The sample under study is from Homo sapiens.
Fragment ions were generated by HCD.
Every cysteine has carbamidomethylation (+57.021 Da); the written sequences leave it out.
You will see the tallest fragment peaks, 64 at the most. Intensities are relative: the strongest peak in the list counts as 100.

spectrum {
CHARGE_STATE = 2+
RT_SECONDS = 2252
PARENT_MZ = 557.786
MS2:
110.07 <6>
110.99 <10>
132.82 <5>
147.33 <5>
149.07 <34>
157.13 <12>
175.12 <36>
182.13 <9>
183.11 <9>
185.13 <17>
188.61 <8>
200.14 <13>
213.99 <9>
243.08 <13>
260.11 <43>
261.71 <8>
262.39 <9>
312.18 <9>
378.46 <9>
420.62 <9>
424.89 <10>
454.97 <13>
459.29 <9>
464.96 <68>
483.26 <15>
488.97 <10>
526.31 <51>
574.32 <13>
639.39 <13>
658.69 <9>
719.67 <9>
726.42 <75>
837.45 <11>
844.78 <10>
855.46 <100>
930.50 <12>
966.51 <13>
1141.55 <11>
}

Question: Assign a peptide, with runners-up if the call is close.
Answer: MQESLTLHR
Reliability: 99%

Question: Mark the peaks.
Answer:
y1	175.12
y2	312.18
y4	526.31
y5	639.39
y6	726.42
y7	855.46
b2	260.11
y7-H2O	837.45
y8-NH3	966.51
y8-H2O^2	483.26
b2-NH3	243.08
Imm-H	110.07

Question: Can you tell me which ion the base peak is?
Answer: The annotation at m/z 855.46 is y7, which stands for the last 7 residues (ESLTLHR), charge 1+.

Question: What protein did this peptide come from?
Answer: Serotonin N-acetyltransferase (AANAT, Q16613), residues 105 to 113.